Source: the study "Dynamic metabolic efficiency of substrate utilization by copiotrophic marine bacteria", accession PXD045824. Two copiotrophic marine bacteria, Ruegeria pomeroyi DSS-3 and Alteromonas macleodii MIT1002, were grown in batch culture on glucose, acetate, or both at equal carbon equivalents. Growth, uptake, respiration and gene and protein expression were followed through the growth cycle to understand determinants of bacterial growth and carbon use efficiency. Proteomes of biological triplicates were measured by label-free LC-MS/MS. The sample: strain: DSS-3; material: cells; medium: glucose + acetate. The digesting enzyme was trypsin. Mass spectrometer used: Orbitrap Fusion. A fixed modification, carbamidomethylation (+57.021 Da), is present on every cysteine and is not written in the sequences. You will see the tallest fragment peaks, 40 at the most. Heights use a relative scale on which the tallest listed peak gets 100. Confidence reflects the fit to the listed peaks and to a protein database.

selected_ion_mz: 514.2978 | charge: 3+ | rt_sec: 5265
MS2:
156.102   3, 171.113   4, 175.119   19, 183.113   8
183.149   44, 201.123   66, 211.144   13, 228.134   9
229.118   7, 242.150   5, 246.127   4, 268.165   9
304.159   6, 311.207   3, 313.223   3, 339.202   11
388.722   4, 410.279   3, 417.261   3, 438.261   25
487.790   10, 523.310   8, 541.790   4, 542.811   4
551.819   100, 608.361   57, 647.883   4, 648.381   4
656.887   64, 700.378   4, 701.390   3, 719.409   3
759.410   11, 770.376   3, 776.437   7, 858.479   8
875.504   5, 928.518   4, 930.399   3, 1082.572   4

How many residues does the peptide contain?
Number of residues: 15.

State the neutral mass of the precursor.
The value is 1539.872 Da, the product of (m/z − 1.00728) and 3.

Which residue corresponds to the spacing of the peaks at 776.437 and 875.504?
Observed 99.067, residue mass 99.068, matched to valine (V).

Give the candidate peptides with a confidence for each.
DLPLGAVVGTSSLRR
Assignment confidence: 0.99

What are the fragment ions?
171.113 internal LG | 175.119 y1 | 183.149 internal LP-CO | 201.123 a2 | 211.144 internal LP | 228.134 internal GAV | 229.118 b2 | 242.150 internal LGA | 268.165 internal PLG | 339.202 internal PLGA | 388.722 y7++ | 438.261 y8++ | 487.790 y9++ | 523.310 y10++ | 542.811 y11-H2O++ | 551.819 y11++ | 608.361 y12++ | 647.883 y13-H2O++ | 648.381 y13-H2O++ isotope | 656.887 y13++ | 719.409 y6 | 759.410 y7-NH3 | 776.437 y7 | 858.479 y8-NH3 | 875.504 y8

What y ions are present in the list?
y1, y6, y7, y8, y9, y10, y11, y12 and y13.

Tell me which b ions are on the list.
b2.

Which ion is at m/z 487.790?
m/z 487.790: y9++, the last 9 residues (VVGTSSLRR), charge 2+.

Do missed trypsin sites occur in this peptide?
Yes, 1: after R14.